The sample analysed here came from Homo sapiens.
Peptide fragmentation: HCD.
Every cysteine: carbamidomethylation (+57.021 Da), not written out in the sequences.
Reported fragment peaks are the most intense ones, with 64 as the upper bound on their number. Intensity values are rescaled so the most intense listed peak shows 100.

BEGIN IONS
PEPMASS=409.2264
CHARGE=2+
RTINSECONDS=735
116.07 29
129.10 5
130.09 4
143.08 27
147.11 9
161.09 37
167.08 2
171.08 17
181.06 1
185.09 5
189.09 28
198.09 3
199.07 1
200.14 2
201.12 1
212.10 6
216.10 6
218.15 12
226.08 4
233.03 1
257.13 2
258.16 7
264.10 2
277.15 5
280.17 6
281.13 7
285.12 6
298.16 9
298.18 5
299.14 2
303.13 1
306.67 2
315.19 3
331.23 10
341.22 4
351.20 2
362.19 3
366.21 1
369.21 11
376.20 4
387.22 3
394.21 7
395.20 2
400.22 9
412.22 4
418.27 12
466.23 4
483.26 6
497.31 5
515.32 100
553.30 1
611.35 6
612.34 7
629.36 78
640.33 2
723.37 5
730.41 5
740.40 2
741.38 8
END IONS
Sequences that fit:
  STNPSLAK, 99%
PTMs: none
Theoretical neutral mass: 816.4341 Da
Mass error: +5.0 ppm
Source protein: Gastric triacylglycerol lipase (LIPF, P07098)
Residues: 183-190
Precursor neutral mass: 816.438 Da
Order taken from the database: none
Marked peaks:
129.10	y1-H2O
130.09	y1-NH3
147.11	y1
161.09	a2
167.08	int PS-H2O
171.08	b2-H2O
185.09	int PS
189.09	b2
198.09	int TN-H2O
200.14	y2-H2O
201.12	y2-NH3
212.10	int NP
216.10	int TN
218.15	y2
258.16	y5++
280.17	int PSL-H2O
281.13	int NPS-H2O
285.12	b3-H2O
298.18	int PSL
299.14	int NPS
303.13	b3
306.67	y6-NH3++
315.19	y6++
331.23	y3
369.21	int PSLA
400.22	prec-H2O++
412.22	int NPSL
418.27	y4
497.31	y5-H2O
515.32	y5
611.35	y6-H2O
612.34	y6-NH3
629.36	y6
730.41	y7